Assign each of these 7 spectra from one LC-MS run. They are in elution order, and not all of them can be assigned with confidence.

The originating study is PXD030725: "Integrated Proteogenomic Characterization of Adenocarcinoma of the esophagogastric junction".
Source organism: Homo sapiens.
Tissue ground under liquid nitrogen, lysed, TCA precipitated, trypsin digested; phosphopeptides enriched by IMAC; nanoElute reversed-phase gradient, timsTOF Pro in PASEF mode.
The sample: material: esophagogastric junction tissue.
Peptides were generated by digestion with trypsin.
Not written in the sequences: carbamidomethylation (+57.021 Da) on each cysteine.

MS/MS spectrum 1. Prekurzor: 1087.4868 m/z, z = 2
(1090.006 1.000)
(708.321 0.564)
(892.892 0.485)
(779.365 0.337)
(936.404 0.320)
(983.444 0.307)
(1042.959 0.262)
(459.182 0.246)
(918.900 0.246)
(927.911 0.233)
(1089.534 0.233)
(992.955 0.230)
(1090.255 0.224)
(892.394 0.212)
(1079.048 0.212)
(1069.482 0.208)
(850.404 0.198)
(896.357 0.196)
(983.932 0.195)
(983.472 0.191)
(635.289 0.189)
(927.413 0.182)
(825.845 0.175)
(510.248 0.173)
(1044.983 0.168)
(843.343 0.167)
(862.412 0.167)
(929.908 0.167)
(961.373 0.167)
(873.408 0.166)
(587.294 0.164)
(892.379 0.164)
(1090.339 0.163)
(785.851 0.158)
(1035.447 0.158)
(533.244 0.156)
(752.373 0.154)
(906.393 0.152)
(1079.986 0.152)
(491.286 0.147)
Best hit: KGGSYSQAASSN[Deamidated]SAQGSDVSLTA
ID confidence: 30%
Also possible: KGGSYSQAASSNSAQ[Deamidated]GSDVSLTA, probability 15%
These differ only in where the modification sits.
Neutral mass: 2172.959 Da
Explained peaks (first sequence):
(1090.006 1.000) = unassigned
(708.321 0.564) = b7
(892.892 0.485) = unassigned
(779.365 0.337) = b8
(936.404 0.320) = unassigned
(983.444 0.307) = b21-H2O^2+
(1042.959 0.262) = b22^2+
(459.182 0.246) = unassigned
(918.900 0.246) = unassigned
(927.911 0.233) = unassigned
(1089.534 0.233) = unassigned
(992.955 0.230) = unassigned
(1090.255 0.224) = unassigned
(892.394 0.212) = b19^2+
(1079.048 0.212) = unassigned
(1069.482 0.208) = unassigned
(850.404 0.198) = b9
(896.357 0.196) = unassigned
(983.932 0.195) = b21-NH3^2+
(983.472 0.191) = unassigned
(635.289 0.189) = unassigned
(927.413 0.182) = unassigned
(825.845 0.175) = unassigned
(510.248 0.173) = unassigned
(1044.983 0.168) = unassigned
(843.343 0.167) = unassigned
(862.412 0.167) = unassigned
(929.908 0.167) = unassigned
(961.373 0.167) = unassigned
(873.408 0.166) = unassigned
(587.294 0.164) = y6-H2O
(892.379 0.164) = unassigned
(1090.339 0.163) = unassigned
(785.851 0.158) = unassigned
(1035.447 0.158) = unassigned
(533.244 0.156) = unassigned
(752.373 0.154) = unassigned
(906.393 0.152) = unassigned
(1079.986 0.152) = unassigned
(491.286 0.147) = unassigned

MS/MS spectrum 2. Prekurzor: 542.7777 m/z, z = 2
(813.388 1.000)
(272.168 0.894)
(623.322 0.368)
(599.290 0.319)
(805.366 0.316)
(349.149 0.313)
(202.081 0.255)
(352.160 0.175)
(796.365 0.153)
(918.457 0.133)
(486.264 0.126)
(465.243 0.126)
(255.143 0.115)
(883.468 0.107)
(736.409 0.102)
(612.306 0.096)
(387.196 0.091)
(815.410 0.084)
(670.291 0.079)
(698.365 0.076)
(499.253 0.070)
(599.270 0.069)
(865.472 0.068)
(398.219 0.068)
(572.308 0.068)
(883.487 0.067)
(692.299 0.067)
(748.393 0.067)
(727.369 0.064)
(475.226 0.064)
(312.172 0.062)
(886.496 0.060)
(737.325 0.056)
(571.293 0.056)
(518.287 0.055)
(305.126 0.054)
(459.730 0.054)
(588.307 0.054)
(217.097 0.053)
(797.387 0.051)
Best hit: SNFLHVDPR
ID confidence: 99%
Also possible: none
Mods: none
Theoretical neutral mass: 1083.5461 Da
Bonds covered: 7 of 8
Neutral mass: 1083.541 Da
Residues whose order the peaks leave open: P8-R9
Explained peaks:
(813.388 1.000) = b7
(272.168 0.894) = y2
(623.322 0.368) = y5
(599.290 0.319) = b5
(805.366 0.316) = unassigned
(349.149 0.313) = b3
(202.081 0.255) = b2
(352.160 0.175) = int. HVD
(796.365 0.153) = b7-NH3
(918.457 0.133) = unassigned
(486.264 0.126) = y4
(465.243 0.126) = int. LHVD
(255.143 0.115) = y2-NH3
(883.468 0.107) = unassigned
(736.409 0.102) = y6
(612.306 0.096) = unassigned
(387.196 0.091) = y3
(815.410 0.084) = unassigned
(670.291 0.079) = unassigned
(698.365 0.076) = b6
(499.253 0.070) = y8^2+
(599.270 0.069) = unassigned
(865.472 0.068) = y7-H2O
(398.219 0.068) = int. FLH
(572.308 0.068) = unassigned
(883.487 0.067) = y7
(692.299 0.067) = unassigned
(748.393 0.067) = unassigned
(727.369 0.064) = unassigned
(475.226 0.064) = unassigned
(312.172 0.062) = unassigned
(886.496 0.060) = unassigned
(737.325 0.056) = unassigned
(571.293 0.056) = a5
(518.287 0.055) = unassigned
(305.126 0.054) = unassigned
(459.730 0.054) = unassigned
(588.307 0.054) = unassigned
(217.097 0.053) = unassigned
(797.387 0.051) = unassigned

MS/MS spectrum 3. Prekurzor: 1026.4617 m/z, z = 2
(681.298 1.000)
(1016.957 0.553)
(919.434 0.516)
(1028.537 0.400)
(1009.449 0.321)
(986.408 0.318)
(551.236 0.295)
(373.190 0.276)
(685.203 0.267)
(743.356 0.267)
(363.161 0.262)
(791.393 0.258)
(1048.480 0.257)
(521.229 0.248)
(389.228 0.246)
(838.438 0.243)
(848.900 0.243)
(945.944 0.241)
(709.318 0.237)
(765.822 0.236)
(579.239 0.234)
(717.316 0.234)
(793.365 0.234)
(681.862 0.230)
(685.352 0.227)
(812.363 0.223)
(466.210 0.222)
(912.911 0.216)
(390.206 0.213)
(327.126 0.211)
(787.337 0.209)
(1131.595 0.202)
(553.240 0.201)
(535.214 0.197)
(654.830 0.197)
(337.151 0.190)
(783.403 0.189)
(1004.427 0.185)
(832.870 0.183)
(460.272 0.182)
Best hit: EPQQSFSEAQQQLCNTR as its M+1 isotope
ID confidence: 55%
Also possible: EPQQSFSEAQ[Deamidated]QQLCNTR, probability 15%
Deamidation and a 13C precursor both add about 1 Da.
Neutral mass: 2050.909 Da (M+1 peak)
Explained peaks (first sequence):
(681.298 1.000) = unassigned
(1016.957 0.553) = precursor-H2O^2+
(919.434 0.516) = y7
(1028.537 0.400) = unassigned
(1009.449 0.321) = unassigned
(986.408 0.318) = b9-H2O
(551.236 0.295) = unassigned
(373.190 0.276) = unassigned
(685.203 0.267) = unassigned
(743.356 0.267) = unassigned
(363.161 0.262) = int. QSF
(791.393 0.258) = unassigned
(1048.480 0.257) = unassigned
(521.229 0.248) = unassigned
(389.228 0.246) = unassigned
(838.438 0.243) = unassigned
(848.900 0.243) = unassigned
(945.944 0.241) = unassigned
(709.318 0.237) = unassigned
(765.822 0.236) = unassigned
(579.239 0.234) = unassigned
(717.316 0.234) = b6
(793.365 0.234) = unassigned
(681.862 0.230) = unassigned
(685.352 0.227) = unassigned
(812.363 0.223) = unassigned
(466.210 0.222) = unassigned
(912.911 0.216) = y15^2+
(390.206 0.213) = y3
(327.126 0.211) = unassigned
(787.337 0.209) = unassigned
(1131.595 0.202) = unassigned
(553.240 0.201) = unassigned
(535.214 0.197) = unassigned
(654.830 0.197) = unassigned
(337.151 0.190) = b3-H2O
(783.403 0.189) = unassigned
(1004.427 0.185) = b9
(832.870 0.183) = unassigned
(460.272 0.182) = unassigned

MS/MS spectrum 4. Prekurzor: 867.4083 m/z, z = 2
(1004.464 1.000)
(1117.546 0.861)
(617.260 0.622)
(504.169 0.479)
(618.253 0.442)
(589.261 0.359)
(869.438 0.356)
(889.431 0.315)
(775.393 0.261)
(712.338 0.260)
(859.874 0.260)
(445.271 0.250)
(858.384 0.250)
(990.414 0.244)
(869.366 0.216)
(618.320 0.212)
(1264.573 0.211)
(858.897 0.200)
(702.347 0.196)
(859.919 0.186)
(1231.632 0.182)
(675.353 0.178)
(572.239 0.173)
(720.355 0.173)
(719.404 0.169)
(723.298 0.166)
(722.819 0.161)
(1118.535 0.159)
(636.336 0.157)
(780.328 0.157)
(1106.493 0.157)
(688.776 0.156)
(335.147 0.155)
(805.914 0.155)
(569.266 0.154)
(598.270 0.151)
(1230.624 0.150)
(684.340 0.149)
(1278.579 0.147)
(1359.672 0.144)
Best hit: GGEMEILN[Deamidated]NTDNQGIK
ID confidence: 85%
Also possible: GGEMEILNN[Deamidated]TDNQGIK, probability 5%
These differ only in where the modification sits.
Mods: deamidation on N8
Theoretical neutral mass: 1732.7938 Da
Bonds covered: 7 of 15
Neutral mass: 1732.802 Da
Residues whose order the peaks leave open: G1-M4, T10-N12, Q13-K16
Explained peaks (first sequence):
(1004.464 1.000) = y9
(1117.546 0.861) = y10
(617.260 0.622) = b6
(504.169 0.479) = b5
(618.253 0.442) = unassigned
(589.261 0.359) = a6
(869.438 0.356) = unassigned
(889.431 0.315) = y8
(775.393 0.261) = y7
(712.338 0.260) = b7-H2O
(859.874 0.260) = unassigned
(445.271 0.250) = y4
(858.384 0.250) = precursor-H2O^2+
(990.414 0.244) = unassigned
(869.366 0.216) = unassigned
(618.320 0.212) = unassigned
(1264.573 0.211) = unassigned
(858.897 0.200) = precursor-NH3^2+
(702.347 0.196) = unassigned
(859.919 0.186) = unassigned
(1231.632 0.182) = y11 iso1
(675.353 0.178) = unassigned
(572.239 0.173) = unassigned
(720.355 0.173) = unassigned
(719.404 0.169) = unassigned
(723.298 0.166) = unassigned
(722.819 0.161) = unassigned
(1118.535 0.159) = unassigned
(636.336 0.157) = unassigned
(780.328 0.157) = unassigned
(1106.493 0.157) = unassigned
(688.776 0.156) = unassigned
(335.147 0.155) = unassigned
(805.914 0.155) = unassigned
(569.266 0.154) = unassigned
(598.270 0.151) = unassigned
(1230.624 0.150) = y11
(684.340 0.149) = unassigned
(1278.579 0.147) = unassigned
(1359.672 0.144) = y12

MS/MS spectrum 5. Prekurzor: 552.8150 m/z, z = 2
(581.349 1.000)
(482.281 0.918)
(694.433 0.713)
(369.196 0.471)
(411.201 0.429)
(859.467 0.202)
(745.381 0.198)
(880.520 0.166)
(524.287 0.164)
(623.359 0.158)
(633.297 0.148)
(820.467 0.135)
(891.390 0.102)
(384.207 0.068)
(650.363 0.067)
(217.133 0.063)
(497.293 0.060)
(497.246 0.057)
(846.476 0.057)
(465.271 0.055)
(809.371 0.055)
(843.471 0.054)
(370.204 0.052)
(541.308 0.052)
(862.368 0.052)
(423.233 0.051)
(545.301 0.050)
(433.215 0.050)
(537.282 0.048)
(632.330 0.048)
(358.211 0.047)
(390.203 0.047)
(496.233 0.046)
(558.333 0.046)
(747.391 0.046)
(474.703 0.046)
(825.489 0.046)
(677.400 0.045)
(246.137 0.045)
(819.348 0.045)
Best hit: [Glu->pyro-Glu]-ELWLVIHGR
ID confidence: 75%
Also possible: none
Neutral mass: 1103.615 Da
Explained peaks:
(581.349 1.000) = y5
(482.281 0.918) = y4
(694.433 0.713) = y6
(369.196 0.471) = y3
(411.201 0.429) = b3
(859.467 0.202) = unassigned
(745.381 0.198) = unassigned
(880.520 0.166) = y7
(524.287 0.164) = b4
(623.359 0.158) = b5
(633.297 0.148) = unassigned
(820.467 0.135) = unassigned
(891.390 0.102) = unassigned
(384.207 0.068) = unassigned
(650.363 0.067) = unassigned
(217.133 0.063) = unassigned
(497.293 0.060) = unassigned
(497.246 0.057) = unassigned
(846.476 0.057) = unassigned
(465.271 0.055) = unassigned
(809.371 0.055) = unassigned
(843.471 0.054) = unassigned
(370.204 0.052) = unassigned
(541.308 0.052) = unassigned
(862.368 0.052) = unassigned
(423.233 0.051) = unassigned
(545.301 0.050) = unassigned
(433.215 0.050) = unassigned
(537.282 0.048) = unassigned
(632.330 0.048) = unassigned
(358.211 0.047) = unassigned
(390.203 0.047) = unassigned
(496.233 0.046) = unassigned
(558.333 0.046) = unassigned
(747.391 0.046) = unassigned
(474.703 0.046) = unassigned
(825.489 0.046) = unassigned
(677.400 0.045) = y6-NH3
(246.137 0.045) = unassigned
(819.348 0.045) = unassigned

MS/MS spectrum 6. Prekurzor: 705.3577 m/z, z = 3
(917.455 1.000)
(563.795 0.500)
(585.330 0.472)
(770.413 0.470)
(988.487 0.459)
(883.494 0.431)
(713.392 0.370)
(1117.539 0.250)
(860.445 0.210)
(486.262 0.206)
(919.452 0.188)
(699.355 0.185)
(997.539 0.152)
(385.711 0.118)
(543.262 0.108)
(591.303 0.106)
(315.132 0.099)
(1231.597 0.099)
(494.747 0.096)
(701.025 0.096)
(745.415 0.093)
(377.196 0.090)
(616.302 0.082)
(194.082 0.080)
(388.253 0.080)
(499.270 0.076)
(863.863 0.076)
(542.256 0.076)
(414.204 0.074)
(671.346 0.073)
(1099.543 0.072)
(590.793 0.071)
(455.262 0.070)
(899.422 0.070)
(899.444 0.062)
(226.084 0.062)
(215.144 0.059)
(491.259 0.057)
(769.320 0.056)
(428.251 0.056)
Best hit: RDTLVQGLNEAGDDLEAVAK
ID confidence: 99%
Also possible: none
Mods: none
Theoretical neutral mass: 2113.0651 Da
Bonds covered: 12 of 19
Neutral mass: 2113.051 Da
Residues whose order the peaks leave open: R1-L4, D14-E16, V18-K20
Explained peaks:
(917.455 1.000) = y9
(563.795 0.500) = b10^2+
(585.330 0.472) = b5
(770.413 0.470) = b7
(988.487 0.459) = y10
(883.494 0.431) = b8
(713.392 0.370) = b6
(1117.539 0.250) = y11
(860.445 0.210) = y8
(486.262 0.206) = b4
(919.452 0.188) = unassigned
(699.355 0.185) = precursor-H2O^3+
(997.539 0.152) = b9
(385.711 0.118) = b7^2+
(543.262 0.108) = unassigned
(591.303 0.106) = unassigned
(315.132 0.099) = int. NEA
(1231.597 0.099) = y12
(494.747 0.096) = y10^2+
(701.025 0.096) = unassigned
(745.415 0.093) = y7
(377.196 0.090) = b7-NH3^2+
(616.302 0.082) = y12^2+
(194.082 0.080) = unassigned
(388.253 0.080) = y4
(499.270 0.076) = b9^2+
(863.863 0.076) = unassigned
(542.256 0.076) = unassigned
(414.204 0.074) = unassigned
(671.346 0.073) = unassigned
(1099.543 0.072) = y11-H2O
(590.793 0.071) = b11-NH3^2+
(455.262 0.070) = unassigned
(899.422 0.070) = unassigned
(899.444 0.062) = b17^2+
(226.084 0.062) = unassigned
(215.144 0.059) = unassigned
(491.259 0.057) = unassigned
(769.320 0.056) = unassigned
(428.251 0.056) = unassigned

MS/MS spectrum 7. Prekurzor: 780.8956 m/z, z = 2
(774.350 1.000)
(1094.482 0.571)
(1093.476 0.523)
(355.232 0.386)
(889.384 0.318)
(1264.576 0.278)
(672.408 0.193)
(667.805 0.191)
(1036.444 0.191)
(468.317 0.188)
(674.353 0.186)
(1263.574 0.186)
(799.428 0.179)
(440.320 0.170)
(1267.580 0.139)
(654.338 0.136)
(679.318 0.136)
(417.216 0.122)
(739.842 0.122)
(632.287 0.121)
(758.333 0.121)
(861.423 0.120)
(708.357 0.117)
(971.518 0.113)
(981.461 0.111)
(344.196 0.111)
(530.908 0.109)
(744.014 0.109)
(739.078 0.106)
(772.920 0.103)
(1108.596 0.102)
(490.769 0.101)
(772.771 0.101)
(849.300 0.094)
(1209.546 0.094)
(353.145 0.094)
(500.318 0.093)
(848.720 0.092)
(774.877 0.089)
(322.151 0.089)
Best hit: ILAGLGFDPEMQNR
ID confidence: 99%
Also possible: none
Mods: none
Theoretical neutral mass: 1559.7766 Da
Bonds covered: 8 of 13
Neutral mass: 1559.777 Da
Residues whose order the peaks leave open: P9-M11, Q12-R14
Explained peaks:
(774.350 1.000) = y6
(1094.482 0.571) = y9 iso1
(1093.476 0.523) = y9
(355.232 0.386) = b4
(889.384 0.318) = y7
(1264.576 0.278) = y11 iso1
(672.408 0.193) = b7
(667.805 0.191) = y12^2+
(1036.444 0.191) = y8
(468.317 0.188) = b5
(674.353 0.186) = unassigned
(1263.574 0.186) = y11
(799.428 0.179) = unassigned
(440.320 0.170) = a5
(1267.580 0.139) = unassigned
(654.338 0.136) = unassigned
(679.318 0.136) = unassigned
(417.216 0.122) = y3
(739.842 0.122) = unassigned
(632.287 0.121) = y11^2+
(758.333 0.121) = unassigned
(861.423 0.120) = unassigned
(708.357 0.117) = unassigned
(971.518 0.113) = unassigned
(981.461 0.111) = unassigned
(344.196 0.111) = unassigned
(530.908 0.109) = unassigned
(744.014 0.109) = unassigned
(739.078 0.106) = unassigned
(772.920 0.103) = unassigned
(1108.596 0.102) = unassigned
(490.769 0.101) = unassigned
(772.771 0.101) = unassigned
(849.300 0.094) = unassigned
(1209.546 0.094) = unassigned
(353.145 0.094) = unassigned
(500.318 0.093) = unassigned
(848.720 0.092) = unassigned
(774.877 0.089) = unassigned
(322.151 0.089) = unassigned